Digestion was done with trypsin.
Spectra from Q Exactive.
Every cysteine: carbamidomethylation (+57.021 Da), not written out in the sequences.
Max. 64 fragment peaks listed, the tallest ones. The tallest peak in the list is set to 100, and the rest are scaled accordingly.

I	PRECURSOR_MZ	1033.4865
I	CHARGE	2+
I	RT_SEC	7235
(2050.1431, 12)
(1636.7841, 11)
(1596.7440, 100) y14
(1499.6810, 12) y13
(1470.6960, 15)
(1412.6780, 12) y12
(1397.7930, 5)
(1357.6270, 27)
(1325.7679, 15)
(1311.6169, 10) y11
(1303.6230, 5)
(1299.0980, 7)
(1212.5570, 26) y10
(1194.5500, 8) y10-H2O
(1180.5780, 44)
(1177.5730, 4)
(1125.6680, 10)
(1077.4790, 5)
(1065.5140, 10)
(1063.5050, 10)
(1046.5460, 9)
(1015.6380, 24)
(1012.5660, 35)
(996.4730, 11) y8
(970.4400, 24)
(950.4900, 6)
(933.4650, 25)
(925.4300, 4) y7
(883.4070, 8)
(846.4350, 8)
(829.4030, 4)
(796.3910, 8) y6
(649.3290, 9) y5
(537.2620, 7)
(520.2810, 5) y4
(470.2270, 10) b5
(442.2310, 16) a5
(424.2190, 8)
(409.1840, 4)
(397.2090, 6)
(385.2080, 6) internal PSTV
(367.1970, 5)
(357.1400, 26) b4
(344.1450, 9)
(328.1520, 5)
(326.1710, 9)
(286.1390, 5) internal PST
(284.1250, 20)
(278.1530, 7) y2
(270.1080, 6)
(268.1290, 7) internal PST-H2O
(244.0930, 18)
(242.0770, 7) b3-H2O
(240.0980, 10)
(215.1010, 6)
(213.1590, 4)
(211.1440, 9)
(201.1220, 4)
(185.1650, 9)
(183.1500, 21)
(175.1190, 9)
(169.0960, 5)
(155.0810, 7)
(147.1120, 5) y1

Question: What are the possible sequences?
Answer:
  DSGPLPSTVSEAEFEEIMK	almost certain

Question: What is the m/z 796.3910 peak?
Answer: m/z 796.3910, ion y6, the last 6 residues (FEEIMK), charge 1+.

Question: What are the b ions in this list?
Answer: b4 and b5.

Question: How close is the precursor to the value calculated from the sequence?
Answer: From the calculated m/z, 1033.4854, an error of +1.1 ppm follows.

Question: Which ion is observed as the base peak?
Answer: Peak at m/z 1596.7440, assigned y14: the last 14 residues (PSTVSEAEFEEIMK), charge 1+.